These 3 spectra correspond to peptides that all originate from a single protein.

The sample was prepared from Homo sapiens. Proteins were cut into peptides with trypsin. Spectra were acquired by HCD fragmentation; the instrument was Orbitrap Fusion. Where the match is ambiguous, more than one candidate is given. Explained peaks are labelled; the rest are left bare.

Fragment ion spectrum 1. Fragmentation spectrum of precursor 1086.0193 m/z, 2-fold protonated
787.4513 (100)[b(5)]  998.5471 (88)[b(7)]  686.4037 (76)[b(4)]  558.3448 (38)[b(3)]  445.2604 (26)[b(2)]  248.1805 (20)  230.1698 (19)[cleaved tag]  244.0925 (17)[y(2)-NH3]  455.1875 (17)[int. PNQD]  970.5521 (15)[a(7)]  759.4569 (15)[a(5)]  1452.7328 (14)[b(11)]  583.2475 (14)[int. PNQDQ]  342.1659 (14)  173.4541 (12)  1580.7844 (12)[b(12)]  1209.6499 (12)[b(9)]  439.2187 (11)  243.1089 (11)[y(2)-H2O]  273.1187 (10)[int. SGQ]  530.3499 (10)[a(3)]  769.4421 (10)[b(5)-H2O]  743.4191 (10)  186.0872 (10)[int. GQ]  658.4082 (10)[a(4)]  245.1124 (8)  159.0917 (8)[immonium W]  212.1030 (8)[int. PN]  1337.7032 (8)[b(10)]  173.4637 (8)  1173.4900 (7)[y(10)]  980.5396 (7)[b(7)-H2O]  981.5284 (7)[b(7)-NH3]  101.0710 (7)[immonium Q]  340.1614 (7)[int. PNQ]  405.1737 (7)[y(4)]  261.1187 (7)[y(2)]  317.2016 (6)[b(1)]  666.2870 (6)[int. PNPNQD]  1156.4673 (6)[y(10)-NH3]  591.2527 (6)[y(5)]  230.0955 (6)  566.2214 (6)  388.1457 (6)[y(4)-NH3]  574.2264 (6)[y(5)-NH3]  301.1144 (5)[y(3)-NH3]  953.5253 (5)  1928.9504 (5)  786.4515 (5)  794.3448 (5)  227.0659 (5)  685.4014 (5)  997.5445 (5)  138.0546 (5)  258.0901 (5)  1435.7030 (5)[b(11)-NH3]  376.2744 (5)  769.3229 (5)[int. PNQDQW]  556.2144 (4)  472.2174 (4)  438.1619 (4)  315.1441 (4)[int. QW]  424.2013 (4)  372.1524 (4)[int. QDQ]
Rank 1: [TMT6plex]-SQIQTPNPNQDQWSGQN
Reliability: 0.99
Other contenders: none

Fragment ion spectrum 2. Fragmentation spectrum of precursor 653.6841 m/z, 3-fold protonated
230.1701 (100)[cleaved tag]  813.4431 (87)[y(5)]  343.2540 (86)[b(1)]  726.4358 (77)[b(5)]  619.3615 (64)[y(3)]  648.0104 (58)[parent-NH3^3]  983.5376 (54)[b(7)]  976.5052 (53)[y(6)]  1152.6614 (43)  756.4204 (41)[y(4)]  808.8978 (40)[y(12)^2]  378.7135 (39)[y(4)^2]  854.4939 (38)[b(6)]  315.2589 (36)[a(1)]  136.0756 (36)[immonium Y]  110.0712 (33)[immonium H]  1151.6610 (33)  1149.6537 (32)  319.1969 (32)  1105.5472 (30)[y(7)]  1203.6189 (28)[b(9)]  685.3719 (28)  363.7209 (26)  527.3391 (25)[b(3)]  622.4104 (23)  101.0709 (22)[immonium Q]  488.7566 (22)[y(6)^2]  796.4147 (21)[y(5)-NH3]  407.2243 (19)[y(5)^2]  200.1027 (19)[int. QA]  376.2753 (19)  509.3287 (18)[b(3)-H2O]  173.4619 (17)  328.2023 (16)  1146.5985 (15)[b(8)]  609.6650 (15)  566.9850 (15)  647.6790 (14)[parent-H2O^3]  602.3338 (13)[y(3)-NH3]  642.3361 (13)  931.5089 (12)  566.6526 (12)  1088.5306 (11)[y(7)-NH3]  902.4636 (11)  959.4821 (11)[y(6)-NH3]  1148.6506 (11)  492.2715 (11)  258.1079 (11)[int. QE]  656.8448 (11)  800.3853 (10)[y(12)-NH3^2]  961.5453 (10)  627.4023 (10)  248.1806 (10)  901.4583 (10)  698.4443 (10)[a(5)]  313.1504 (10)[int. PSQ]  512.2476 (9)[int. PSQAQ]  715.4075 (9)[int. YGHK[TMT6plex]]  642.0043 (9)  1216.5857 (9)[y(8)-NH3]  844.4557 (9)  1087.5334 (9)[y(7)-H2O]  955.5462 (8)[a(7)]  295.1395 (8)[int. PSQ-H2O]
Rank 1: [TMT6plex]-IPSQAQEYGHK[TMT6plex]EN
Reliability: 0.99
Other contenders: none

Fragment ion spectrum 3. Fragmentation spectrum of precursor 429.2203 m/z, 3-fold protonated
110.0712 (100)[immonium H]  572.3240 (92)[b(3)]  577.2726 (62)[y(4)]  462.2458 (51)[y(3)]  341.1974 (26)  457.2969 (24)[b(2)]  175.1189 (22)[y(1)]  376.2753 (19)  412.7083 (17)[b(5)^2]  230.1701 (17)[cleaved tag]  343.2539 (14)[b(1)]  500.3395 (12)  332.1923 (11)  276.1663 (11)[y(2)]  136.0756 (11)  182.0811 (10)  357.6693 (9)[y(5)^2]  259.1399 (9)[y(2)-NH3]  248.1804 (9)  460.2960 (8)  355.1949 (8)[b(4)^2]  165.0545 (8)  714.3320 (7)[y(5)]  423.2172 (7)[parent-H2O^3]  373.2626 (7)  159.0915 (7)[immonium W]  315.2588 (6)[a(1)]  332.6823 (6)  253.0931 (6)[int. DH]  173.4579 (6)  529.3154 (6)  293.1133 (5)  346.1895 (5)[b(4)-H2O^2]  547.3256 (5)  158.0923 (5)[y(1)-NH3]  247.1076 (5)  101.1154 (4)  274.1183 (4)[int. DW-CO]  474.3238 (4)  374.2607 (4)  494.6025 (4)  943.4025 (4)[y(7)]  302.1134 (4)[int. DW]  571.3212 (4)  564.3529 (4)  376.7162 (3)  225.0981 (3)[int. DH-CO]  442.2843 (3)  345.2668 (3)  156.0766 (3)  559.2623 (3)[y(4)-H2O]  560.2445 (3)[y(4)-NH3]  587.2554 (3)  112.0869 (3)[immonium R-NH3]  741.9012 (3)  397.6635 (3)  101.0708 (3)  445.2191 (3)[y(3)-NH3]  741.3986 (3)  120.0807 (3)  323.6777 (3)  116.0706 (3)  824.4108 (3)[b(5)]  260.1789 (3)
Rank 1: [TMT6plex]-INDHDWTR
Reliability: 0.99
Other contenders: none

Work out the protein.
Semenogelin-2 (SEMG2, Q02383).

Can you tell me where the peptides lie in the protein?
INDHDWTR (73-80), IPSQAQEYGHKEN (392-404), SQIQTPNPNQDQWSGQN (506-522).

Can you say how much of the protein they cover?
That is 38 of 582 residues, so 7%.